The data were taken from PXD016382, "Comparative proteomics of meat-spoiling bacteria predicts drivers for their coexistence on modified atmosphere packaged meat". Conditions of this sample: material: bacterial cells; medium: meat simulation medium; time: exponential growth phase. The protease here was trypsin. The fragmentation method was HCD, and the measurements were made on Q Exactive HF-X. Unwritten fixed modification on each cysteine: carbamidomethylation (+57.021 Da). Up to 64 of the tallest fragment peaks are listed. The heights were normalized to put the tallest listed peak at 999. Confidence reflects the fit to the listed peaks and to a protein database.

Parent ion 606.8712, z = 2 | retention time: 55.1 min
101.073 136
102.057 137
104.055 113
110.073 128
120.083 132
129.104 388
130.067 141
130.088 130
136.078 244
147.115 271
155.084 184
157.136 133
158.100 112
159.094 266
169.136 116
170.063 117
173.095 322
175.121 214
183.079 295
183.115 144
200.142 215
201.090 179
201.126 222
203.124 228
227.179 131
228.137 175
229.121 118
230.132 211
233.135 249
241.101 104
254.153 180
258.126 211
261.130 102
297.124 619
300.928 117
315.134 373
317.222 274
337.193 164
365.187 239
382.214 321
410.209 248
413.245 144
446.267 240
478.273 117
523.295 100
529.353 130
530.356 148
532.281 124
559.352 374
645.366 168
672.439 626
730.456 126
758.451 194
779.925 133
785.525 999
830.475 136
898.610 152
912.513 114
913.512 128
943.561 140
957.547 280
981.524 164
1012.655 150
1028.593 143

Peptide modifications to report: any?
None to report.

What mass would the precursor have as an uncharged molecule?
Neutral mass = 2 × (m/z − 1.00728) = 1211.728 Da.

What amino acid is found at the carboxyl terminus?
Lysine (K)

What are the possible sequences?
* EANILLIEGIK (0.99)

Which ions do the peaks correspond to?
ion	m/z
y7	785.525
y6	672.439
b3-H2O	297.124
y1-H2O	129.104
y5	559.352
b3	315.134
a2	173.095
b2-H2O	183.079
y3	317.222
y1	147.115
b4-H2O	410.209
y4	446.267
int(NI-CO)	200.142
b2	201.090
int(NI)	228.137
y8	898.610
y9	1012.655
int(LIEG)	413.245
a1	102.057
int(IL)	227.179
y1-NH3	130.088
b5-H2O	523.295

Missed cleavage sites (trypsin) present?
None were missed.